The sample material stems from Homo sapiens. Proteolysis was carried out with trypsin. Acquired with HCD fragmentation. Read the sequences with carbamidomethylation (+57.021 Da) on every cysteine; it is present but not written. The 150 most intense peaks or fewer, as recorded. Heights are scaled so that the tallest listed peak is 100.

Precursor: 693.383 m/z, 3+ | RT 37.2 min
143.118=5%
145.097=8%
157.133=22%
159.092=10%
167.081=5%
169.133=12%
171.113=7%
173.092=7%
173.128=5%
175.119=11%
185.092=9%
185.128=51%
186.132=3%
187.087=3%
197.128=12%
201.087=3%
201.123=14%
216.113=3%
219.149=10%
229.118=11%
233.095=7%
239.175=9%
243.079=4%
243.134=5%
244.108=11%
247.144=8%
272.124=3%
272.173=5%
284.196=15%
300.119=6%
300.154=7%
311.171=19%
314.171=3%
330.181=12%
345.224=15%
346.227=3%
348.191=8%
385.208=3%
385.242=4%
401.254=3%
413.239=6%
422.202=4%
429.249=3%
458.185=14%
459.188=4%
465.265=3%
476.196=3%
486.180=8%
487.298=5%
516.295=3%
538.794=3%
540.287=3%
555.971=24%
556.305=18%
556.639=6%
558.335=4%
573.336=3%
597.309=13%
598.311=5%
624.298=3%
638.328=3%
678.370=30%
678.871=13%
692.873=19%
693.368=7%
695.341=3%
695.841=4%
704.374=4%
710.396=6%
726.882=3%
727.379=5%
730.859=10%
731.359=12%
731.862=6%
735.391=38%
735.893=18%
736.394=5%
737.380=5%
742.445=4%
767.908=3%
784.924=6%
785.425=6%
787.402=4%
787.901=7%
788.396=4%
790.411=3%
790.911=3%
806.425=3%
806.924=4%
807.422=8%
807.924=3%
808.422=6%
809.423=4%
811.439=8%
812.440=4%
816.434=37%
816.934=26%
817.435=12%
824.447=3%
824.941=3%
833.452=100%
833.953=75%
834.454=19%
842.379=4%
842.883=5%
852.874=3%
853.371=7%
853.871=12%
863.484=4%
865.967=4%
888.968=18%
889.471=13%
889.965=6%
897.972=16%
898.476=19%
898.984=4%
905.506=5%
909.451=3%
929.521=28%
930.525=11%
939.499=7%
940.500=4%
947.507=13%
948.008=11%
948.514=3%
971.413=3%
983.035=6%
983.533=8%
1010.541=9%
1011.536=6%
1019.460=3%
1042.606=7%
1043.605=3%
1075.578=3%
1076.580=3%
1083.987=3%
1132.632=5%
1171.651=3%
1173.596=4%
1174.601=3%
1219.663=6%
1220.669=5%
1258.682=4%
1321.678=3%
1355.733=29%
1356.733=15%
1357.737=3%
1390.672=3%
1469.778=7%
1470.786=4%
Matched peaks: 175.119: y1 +R, 345.224: y3 +GL, 573.336: y5 +LD, 704.374: y6 +M, 929.521: y8 +PK, 465.265: y8(2+), 1042.606: y9 +L, 1171.651: y10 +E, 1258.682: y11 +S, 1355.733: y12 +P, 678.370: y12(2+), 1469.778: y13 +N, 735.391: y13(2+), 784.924: y14(2+) +V, 833.452: y15(2+) +P, 897.972: y16(2+) +E, 947.507: y17(2+) +V, 983.035: y18(2+) +A, 185.128: b2 +IA, 284.196: b3 +V, 413.239: b4 +E, 726.882: y13-17(2+), 824.447: y15-18(2+), 888.968: y16-18(2+), 157.133: a2, 385.242: a4, 143.118: AV-28 internal, 167.081: PS-18 internal, 169.133: PV-28 internal, 171.113: AV internal, 185.092: PS internal, 197.128: PV internal, 201.123: VE-28 internal, 229.118: VE internal, 243.134: EL internal, 300.154: AVE internal, 311.171: PVN internal, 624.298: PVNPSE internal, 186.132: b2 M+1, 346.227: y3 M+1, 678.871: y12(2+) M+1, 727.379: y13-17(2+) M+1, 735.893: y13(2+) M+1, 736.394: y13(2+) M+2, 785.425: y14(2+) M+1, 824.941: y15-18(2+) M+1, 833.953: y15(2+) M+1, 834.454: y15(2+) M+2, 889.471: y16-18(2+) M+1, 889.965: y16-18(2+) M+2, 898.476: y16(2+) M+1, 898.984: y16(2+) M+2, 930.525: y8 M+1, 948.008: y17(2+) M+1, 948.514: y17(2+) M+2, 983.533: y18(2+) M+1, 1043.605: y9 M+1, 1356.733: y12 M+1, 1357.737: y12 M+2, 1470.786: y13 M+1
Possible identities:
1. IAVEPVNPSELPKMLDGLR (prob. 99%)
Formula: C92H156N24O28S; Calculated mass: 2077.1242 Da; Explained intensity: 58%; Protein's organism: Homo sapiens; Neutral mass: 2077.127 Da; Order not fixed by the main ion series: P12-K13, L15-D16, G17-L18